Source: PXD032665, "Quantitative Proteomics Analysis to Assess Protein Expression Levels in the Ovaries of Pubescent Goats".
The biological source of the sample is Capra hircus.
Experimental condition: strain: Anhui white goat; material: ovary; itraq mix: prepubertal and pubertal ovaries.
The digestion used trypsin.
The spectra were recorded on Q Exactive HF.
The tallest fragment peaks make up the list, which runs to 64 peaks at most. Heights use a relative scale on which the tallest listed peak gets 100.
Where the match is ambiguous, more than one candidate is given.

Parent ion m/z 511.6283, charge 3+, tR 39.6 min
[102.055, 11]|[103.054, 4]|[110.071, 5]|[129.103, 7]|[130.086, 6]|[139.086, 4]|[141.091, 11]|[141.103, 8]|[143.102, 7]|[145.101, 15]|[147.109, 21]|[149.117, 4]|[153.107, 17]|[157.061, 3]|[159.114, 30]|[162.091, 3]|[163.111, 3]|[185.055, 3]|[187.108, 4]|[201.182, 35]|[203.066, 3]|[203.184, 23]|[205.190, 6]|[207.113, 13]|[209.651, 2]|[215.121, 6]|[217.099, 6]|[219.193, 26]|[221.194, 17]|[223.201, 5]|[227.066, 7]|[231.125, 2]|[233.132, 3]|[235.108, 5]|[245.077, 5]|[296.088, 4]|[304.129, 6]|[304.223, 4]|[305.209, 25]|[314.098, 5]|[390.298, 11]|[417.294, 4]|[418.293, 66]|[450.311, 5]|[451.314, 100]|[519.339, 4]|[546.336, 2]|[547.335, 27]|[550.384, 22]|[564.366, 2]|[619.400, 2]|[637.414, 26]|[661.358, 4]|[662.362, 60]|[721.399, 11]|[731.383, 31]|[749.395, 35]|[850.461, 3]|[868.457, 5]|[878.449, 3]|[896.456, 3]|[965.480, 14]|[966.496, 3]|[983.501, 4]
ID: [+304.2054]-IEDSFSVK[+304.2054], probability 99%
Chemical formula: C55[13C]14H113N15[15N]2O21; Share of listed intensity explained: 60%; Cleavages seen: 7 of 7; Precursor neutral mass: 1531.863 Da
Assigned peaks:
[102.055, 11] Imm-E|[103.054, 4] none|[110.071, 5] none|[129.103, 7] none|[130.086, 6] none|[139.086, 4] none|[141.091, 11] none|[141.103, 8] none|[143.102, 7] none|[145.101, 15] none|[147.109, 21] none|[149.117, 4] none|[153.107, 17] none|[157.061, 3] none|[159.114, 30] none|[162.091, 3] none|[163.111, 3] none|[185.055, 3] internal DS-H2O|[187.108, 4] internal SV|[201.182, 35] none|[203.066, 3] internal DS|[203.184, 23] none|[205.190, 6] none|[207.113, 13] internal SF-CO|[209.651, 2] none|[215.121, 6] none|[217.099, 6] none|[219.193, 26] none|[221.194, 17] none|[223.201, 5] none|[227.066, 7] internal ED-H2O|[231.125, 2] none|[233.132, 3] none|[235.108, 5] internal SF|[245.077, 5] internal ED|[296.088, 4] none|[304.129, 6] none|[304.223, 4] none|[305.209, 25] tag ion|[314.098, 5] none|[390.298, 11] a1|[417.294, 4] none|[418.293, 66] b1|[450.311, 5] none|[451.314, 100] y1|[519.339, 4] a2|[546.336, 2] none|[547.335, 27] b2|[550.384, 22] y2|[564.366, 2] none|[619.400, 2] y3-H2O|[637.414, 26] y3|[661.358, 4] none|[662.362, 60] b3|[721.399, 11] a4|[731.383, 31] b4-H2O|[749.395, 35] b4|[850.461, 3] none|[868.457, 5] none|[878.449, 3] b5-H2O|[896.456, 3] b5|[965.480, 14] b6-H2O|[966.496, 3] none|[983.501, 4] b6